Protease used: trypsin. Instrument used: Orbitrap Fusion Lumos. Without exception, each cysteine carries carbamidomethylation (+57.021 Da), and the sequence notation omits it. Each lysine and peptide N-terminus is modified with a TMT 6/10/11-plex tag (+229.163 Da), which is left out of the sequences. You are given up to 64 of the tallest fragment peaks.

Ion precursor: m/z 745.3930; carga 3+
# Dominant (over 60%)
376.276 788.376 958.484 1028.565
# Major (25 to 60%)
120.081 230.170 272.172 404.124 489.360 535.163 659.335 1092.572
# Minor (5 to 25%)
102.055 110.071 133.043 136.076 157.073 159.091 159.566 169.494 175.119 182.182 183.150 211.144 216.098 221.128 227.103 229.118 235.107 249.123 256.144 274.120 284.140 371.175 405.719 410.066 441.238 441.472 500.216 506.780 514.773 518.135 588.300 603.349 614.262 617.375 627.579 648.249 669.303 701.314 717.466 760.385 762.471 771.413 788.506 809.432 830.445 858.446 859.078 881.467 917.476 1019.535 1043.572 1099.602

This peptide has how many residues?
Number of residues: 17.

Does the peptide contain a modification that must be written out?
Yes, namely oxidation on M14.

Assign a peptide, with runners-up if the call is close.
GWDAEIGIAPWQVM[Oxidation]LFR
Chance of being right: 99%

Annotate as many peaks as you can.
- immonium E, 102.055
- immonium F, 120.081
- immonium W, 159.091
- y1, 175.119
- whole tag, 230.170
- b3, 588.300
- y5-CH4SO, 617.375
- b4, 659.335
- a5, 760.385
- b5, 788.376
- y6, 809.432
- y15 2+, 881.467
- b7, 958.484
- y8-CH4SO, 1028.565
- y8, 1092.572
- y9-CH4SO, 1099.602

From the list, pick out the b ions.
b3, b4, b5 and b7.

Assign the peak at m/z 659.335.
m/z 659.335 corresponds to b4, i.e. the first 4 residues (GWDA), charge 1+.

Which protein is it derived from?
Prothrombin (F2, A0ABI7XSQ2), residues 367 to 383.